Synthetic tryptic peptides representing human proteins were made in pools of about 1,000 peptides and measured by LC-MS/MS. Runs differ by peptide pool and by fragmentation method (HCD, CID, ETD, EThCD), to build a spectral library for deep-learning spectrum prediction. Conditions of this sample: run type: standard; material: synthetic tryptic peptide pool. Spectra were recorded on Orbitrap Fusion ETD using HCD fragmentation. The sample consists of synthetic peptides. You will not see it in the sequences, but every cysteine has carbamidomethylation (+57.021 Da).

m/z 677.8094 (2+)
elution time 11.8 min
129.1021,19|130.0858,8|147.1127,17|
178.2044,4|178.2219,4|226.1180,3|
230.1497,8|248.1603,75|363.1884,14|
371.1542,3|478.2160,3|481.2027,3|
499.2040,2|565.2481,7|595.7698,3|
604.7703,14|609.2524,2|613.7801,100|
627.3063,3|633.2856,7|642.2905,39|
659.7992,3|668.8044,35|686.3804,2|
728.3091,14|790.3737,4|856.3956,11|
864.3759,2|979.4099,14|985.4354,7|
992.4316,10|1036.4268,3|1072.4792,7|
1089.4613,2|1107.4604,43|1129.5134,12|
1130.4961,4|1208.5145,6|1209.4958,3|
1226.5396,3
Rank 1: AGPGSEKYSDDTK (99%)
Molecular formula: C56H87N15O24
Calculated monoisotopic mass: 1353.6048 Da
Cleavages seen: 12 of 12
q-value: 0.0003
Observed mass: 1353.604 Da
Peptide ends: one end was not made by the enzyme
Peaks accounted for: y1 147.11 | y2 248.16 | y3 363.19 | y4 478.22 | y5 565.25 | y6 728.31 | y7 856.40 | y8 985.44 | y9 1072.48 | y10 1129.51 | y11 1226.54 | y11^2 613.78 | y12^2 642.29 | b3 226.12 | b6 499.20 | b7 627.31 | b8 790.37 | b10 992.43 | b11 1107.46 | b12 1208.51 | y1-H2O 129.10 | y1-NH3 130.09 | y2-H2O 230.15 | y12-H2O^2 633.29 | b6-H2O 481.20 | b11-H2O 1089.46 | p-H2O^2 668.80 | int. PGSE 371.15